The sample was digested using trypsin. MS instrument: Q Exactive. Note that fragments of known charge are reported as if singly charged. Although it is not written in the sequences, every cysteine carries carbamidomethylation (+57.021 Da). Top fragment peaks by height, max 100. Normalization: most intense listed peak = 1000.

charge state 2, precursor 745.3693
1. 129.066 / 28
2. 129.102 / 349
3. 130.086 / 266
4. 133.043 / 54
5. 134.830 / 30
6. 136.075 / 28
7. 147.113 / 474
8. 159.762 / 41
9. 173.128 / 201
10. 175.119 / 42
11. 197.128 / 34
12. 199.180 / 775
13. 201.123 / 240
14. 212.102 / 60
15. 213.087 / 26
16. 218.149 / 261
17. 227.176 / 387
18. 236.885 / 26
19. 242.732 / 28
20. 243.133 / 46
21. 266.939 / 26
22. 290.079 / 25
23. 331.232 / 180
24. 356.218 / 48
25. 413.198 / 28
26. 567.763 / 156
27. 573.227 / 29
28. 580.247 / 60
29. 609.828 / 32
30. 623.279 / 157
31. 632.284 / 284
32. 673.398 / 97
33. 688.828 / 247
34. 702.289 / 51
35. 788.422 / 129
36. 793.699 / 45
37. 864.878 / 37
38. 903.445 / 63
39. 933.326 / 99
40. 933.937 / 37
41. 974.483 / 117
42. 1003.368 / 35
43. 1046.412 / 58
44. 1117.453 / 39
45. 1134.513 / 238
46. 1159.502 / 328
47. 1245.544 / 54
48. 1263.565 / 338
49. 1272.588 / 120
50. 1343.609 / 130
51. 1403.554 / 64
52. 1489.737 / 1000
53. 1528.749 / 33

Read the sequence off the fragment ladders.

The 2+ precursor ion, m/z 745.3693, has neutral mass 1488.724 Da.

y ladder, starting at 19.018 for water plus a proton, read from the C-terminus:
y1 147.113: +128.095 = K
y2 218.149: +71.036 = A
y3 331.232: +113.083 = L/I
y? 673.398: +342.166 = a gap (could be R + W, in either order)
y? 788.422: +115.024 = D
y? 903.445: +115.023 = D
y? 974.483: +71.038 = A
y? 1134.513: +160.030 = C(+57.02)
y? 1263.565: +129.052 = E
End of the y ladder to MH+: 226.17 = a mass that would fit L/I + L/I

b series, N-terminal residue first, counted from a proton (1.007):
b2 227.176: +226.169 = a mass that would fit L/I + L/I
b3 356.218: +129.042 = E
b? 1159.502: +803.284 = an unassigned stretch
b? 1272.588: +113.086 = L/I
b? 1343.609: +71.021 = A
From the last b ion to the whole peptide (MH+ - H2O): 128.11 = K

From these steps alone: {226.169}ECADD{342.166}LAK. Any L could be I.

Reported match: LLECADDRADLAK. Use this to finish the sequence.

226.169 Da is LL, whose residues add up to 226.168.
342.166 Da is RAD, whose residues add up to 342.165.
Total: 1488.724 Da calculated, 1488.724 Da from the precursor.

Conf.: near certain
Peak identities: y1 at 147.113 | y2 at 218.149 | y3 at 331.232 | y6 at 673.398 | y7 at 788.422 | y8 at 903.445 | y9 at 974.483 | y10 at 1134.513 | y10++ at 567.763 | y11 at 1263.565 | y11++ at 632.284 | y12++ at 688.828 | b2 at 227.176 | b3 at 356.218 | b10 at 1159.502 | b10++ at 580.247 | b11 at 1272.588 | b12 at 1343.609 | y1-H2O at 129.102 | y1-NH3 at 130.086 | y2-NH3 at 201.123 | y11-H2O at 1245.544 | y11-H2O++ at 623.279 | a2 at 199.180 | p at 1489.737 | internal LE at 243.133 | internal EC at 290.079 | immonium C(cam) at 133.043